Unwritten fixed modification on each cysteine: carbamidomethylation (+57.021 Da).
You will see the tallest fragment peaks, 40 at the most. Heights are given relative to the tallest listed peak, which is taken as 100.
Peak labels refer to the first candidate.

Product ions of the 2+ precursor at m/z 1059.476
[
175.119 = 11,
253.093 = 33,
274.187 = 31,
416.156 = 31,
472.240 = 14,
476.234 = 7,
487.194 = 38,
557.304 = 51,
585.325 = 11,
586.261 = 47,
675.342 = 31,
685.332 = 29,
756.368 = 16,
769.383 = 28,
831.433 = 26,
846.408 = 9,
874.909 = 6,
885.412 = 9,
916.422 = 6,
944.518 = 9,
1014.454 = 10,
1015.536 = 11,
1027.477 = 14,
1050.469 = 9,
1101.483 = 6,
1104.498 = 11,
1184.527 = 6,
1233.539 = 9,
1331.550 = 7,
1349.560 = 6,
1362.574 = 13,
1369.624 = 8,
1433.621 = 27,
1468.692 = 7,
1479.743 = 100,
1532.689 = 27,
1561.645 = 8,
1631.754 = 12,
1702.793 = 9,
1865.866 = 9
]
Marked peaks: 175.119 y1 +R, 274.187 y2 +V, 557.304 y5 +PAD, 769.383 y7 +PD, 916.422 y8 +M[+15.9949], 1104.498 y10 +ST, 1233.539 y11 +E, 1362.574 y12 +E, 1433.621 y13 +A, 1532.689 y14 +V, 1631.754 y15 +V, 1702.793 y16 +A, 1865.866 y17 +Y, 253.093 b2 +DH, 416.156 b3 +Y, 487.194 b4 +A, 586.261 b5 +V, 685.332 b6 +V, 756.368 b7 +A, 885.412 b8 +E, 1014.454 b9 +E, 1101.483 b10 +S, 1349.560 b12 +TM[+15.9949], 1561.645 b14 +PD, 1369.624 y13-CH4SO, 1468.692 y14-CH4SO, 1184.527 b11-H2O, 1331.550 b12-H2O, 1027.477 prec-CH4SO²⁺, 1050.469 prec-H2O²⁺
Top hit: DHYAVVAEESTM[+15.9949]PDPADVR (0.99)
Modifications: oxidation on M12
Matched intensity: 70%
Bond coverage: 14 of 18
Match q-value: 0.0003

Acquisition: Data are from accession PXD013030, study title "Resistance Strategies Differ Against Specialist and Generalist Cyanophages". Peptides were generated by digestion with trypsin. Fragmentation was carried out by HCD, with Q Exactive as the instrument.